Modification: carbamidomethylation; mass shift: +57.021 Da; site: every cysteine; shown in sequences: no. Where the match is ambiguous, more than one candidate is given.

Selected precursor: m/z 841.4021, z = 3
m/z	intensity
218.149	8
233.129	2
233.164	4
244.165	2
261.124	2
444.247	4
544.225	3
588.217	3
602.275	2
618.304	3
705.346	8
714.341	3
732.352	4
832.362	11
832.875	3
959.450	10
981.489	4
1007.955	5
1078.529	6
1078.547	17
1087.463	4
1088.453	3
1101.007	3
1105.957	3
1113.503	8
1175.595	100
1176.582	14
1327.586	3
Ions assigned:
218.149: y2
444.247: y4
618.304: y6
705.346: y7
981.489: y9
1078.547: y10
1175.595: y11
1087.463: b9
544.225: b9(2+)
233.129: internal PY-CO
261.124: internal PY
Best hit: NDKQM(+15.99)SYGFLFPPYLSSSPEAK (90%)
Modified residues: oxidation on M5 | Elemental formula: C115H168N26O36S | Theoretical neutral mass: 2521.1835 Da | Precursor mass error: +0.4 ppm | Bonds covered: 8 of 21 | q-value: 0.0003 | Observed mass: 2521.184 Da | Order not shown by the fragments: N1-F9, L10-F11, Y14-L15, P19-E20, A21-K22

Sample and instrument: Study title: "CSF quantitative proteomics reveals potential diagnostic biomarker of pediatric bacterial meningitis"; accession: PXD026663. The origin of the sample is Homo sapiens. Recorded for this sample: material: cerebrospinal fluid. Peptides were generated by digestion with trypsin. Analysis was carried out on Q Exactive. Processing: isotope clusters collapsed and converted to charge 1; other peaks left as measured.